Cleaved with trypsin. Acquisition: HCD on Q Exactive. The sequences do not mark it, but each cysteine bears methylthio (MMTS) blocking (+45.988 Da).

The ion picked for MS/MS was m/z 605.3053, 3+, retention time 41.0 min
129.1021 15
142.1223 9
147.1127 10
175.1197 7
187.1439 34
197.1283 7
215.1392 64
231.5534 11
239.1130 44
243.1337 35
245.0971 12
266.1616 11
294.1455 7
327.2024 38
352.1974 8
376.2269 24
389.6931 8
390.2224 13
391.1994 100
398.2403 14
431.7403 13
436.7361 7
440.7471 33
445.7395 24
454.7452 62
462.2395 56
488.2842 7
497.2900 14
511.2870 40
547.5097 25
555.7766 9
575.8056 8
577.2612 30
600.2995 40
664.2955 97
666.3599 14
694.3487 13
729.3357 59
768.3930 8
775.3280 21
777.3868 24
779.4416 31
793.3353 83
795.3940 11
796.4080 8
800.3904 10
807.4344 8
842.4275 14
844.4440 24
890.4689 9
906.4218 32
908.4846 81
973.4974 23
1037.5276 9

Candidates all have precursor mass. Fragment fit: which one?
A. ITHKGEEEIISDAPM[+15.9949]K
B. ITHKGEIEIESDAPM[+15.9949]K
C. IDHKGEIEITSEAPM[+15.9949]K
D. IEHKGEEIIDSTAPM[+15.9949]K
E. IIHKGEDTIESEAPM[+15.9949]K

B
A count of matched b and y ions gives 16 for A, 18 for B, 4 for C, 6 for D and 4 for E.

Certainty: 99%
Peak identities:
147.1127,y1
294.1455,y2
391.1994,y3
462.2395,y4
577.2612,y5
664.2955,y6
793.3353,y7
906.4218,y8
800.3904,y14^2
215.1392,b2
352.1974,b3
666.3599,b6
779.4416,b7
390.2224,b7^2
908.4846,b8
454.7452,b8^2
511.2870,b9^2
575.8056,b10^2
129.1021,y1-18
327.2024,y3-64
398.2403,y4-64
600.2995,y6-64
729.3357,y7-64
775.3280,y7-18
842.4275,y8-64
768.3930,y14-64^2
197.1283,b2-18
890.4689,b8-18
445.7395,b8-18^2
187.1439,a2
239.1130,internal-TH
243.1337,internal-EI
245.0971,internal-PM[+15.9949]
266.1616,internal-HK